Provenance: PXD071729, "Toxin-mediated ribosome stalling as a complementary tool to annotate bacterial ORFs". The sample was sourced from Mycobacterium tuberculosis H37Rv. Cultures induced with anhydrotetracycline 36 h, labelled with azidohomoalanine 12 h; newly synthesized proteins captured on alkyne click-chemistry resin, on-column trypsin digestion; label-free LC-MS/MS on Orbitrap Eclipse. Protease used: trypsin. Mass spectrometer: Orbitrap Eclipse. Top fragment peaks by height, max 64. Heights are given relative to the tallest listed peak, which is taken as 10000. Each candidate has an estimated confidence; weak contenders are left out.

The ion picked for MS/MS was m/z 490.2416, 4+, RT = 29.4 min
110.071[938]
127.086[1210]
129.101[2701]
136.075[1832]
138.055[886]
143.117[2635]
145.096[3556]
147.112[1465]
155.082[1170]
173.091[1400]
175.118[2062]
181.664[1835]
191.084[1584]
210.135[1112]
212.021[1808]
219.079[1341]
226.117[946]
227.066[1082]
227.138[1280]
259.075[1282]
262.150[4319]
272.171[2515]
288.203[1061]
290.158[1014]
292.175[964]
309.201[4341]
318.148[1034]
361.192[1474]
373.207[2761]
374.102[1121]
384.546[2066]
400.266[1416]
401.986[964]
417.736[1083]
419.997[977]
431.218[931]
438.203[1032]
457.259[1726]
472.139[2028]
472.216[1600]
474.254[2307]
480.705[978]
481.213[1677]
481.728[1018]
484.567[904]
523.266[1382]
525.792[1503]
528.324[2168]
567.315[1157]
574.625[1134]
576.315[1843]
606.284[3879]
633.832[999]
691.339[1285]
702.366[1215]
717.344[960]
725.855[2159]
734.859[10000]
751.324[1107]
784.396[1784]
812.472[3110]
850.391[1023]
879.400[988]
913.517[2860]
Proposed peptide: TAM(+15.99)AVSDDTHTGGAVQKPR [almost certain, 99%]
PTMs: oxidation on M3
Formula: C79H132N26O30S
Precursor mass error: +2.5 ppm
Backbone bonds with an ion: 13 of 18
Protein's organism: Mycobacterium tuberculosis
Neutral mass: 1956.937 Da
Peaks accounted for: 175.118 (y1+ +R); 272.171 (y2+ +P); 400.266 (y3+ +K); 528.324 (y4+ +Q); 812.472 (y8+); 913.517 (y9+ +T); 457.259 (y9++); 525.792 (y10++ +H); 576.315 (y11++ +T); 384.546 (y11+++); 633.832 (y12++ +D); 691.339 (y13++ +D); 734.859 (y14++ +S); 784.396 (y15++ +V); 523.266 (y15+++); 173.091 (b2+ +TA); 567.315 (y11-H2O++); 725.855 (y14-H2O++); 155.082 (b2-H2O+); 472.216 (b5-H2O+); 145.096 (a2+); 191.084 (AM(+15.99)-CO internal); 219.079 (AM(+15.99) internal); 318.148 (M(+15.99)AV internal); 110.071 (imm(H))